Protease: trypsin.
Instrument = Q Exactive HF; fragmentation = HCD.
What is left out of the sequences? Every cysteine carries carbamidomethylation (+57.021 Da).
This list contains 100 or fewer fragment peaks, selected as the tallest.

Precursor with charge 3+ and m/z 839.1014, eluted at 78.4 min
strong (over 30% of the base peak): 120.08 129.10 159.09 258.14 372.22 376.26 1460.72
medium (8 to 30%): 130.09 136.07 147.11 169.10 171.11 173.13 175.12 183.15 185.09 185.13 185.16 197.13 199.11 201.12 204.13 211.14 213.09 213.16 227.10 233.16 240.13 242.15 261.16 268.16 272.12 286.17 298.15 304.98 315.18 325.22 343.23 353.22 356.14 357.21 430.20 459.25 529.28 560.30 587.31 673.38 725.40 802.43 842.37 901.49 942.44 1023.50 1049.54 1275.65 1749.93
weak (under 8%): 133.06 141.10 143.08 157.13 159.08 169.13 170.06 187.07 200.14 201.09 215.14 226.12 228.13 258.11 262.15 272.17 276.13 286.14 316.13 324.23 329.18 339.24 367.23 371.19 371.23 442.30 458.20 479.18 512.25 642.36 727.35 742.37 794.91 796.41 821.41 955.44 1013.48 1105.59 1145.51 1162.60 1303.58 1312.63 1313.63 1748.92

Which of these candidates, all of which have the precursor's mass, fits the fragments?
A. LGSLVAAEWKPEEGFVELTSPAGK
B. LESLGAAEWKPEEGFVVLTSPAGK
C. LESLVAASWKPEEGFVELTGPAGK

LGSLVAAEWKPEEGFVELTSPAGK, option A. Number of matched b and y ions: 15 for A, 7 for B and 3 for C.

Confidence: 99%
Assignments:
mz,ion
120.08,imm(F)
129.10,y1-H2O
130.09,y1-NH3
147.11,y1
159.09,imm(W)
171.11,b2
204.13,y2
226.12,internal-PAG
240.13,b3-H2O
242.15,internal-VAA
258.14,b3
272.12,internal-AAE
286.14,internal-TSP
343.23,a4
353.22,b4-H2O
356.14,internal-PEE
357.21,internal-GSLV
371.23,b4
372.22,y4
458.20,internal-AAEW
459.25,y5
560.30,y6
673.38,y7
794.91,y15++
802.43,y8
901.49,y9
1023.50,y19++
1105.59,y11
1460.72,y14